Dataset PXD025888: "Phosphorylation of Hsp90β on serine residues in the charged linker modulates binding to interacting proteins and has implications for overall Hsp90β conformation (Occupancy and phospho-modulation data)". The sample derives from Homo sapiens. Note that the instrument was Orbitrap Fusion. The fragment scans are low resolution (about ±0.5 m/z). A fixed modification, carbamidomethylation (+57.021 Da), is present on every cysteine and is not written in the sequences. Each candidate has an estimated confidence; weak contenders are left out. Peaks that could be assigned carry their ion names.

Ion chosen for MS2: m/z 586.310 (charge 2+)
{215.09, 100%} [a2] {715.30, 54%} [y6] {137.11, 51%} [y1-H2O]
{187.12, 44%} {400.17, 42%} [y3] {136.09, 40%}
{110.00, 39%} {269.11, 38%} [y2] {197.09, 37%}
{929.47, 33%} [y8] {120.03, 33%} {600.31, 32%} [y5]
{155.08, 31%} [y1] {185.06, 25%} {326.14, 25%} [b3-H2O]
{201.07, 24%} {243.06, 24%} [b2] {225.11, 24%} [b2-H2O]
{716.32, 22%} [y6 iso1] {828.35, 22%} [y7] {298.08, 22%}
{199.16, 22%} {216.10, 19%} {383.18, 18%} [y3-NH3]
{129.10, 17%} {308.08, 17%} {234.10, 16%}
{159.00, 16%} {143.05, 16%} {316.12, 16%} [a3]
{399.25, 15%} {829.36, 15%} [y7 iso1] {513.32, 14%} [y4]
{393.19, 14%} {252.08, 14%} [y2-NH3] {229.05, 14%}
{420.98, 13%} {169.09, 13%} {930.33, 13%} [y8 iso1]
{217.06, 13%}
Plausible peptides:
- ELTIDSIMNK[Label:13C(6)15N(2)], high, 99%
Modified residues: a heavy SILAC label on K10; Calculated monoisotopic mass: 1170.6046 Da; From protein: Dual specificity protein kinase TTK (TTK, P33981); Location: 10-19; Neutral mass: 1170.605 Da; Order not fixed by the main ion series: E1-L2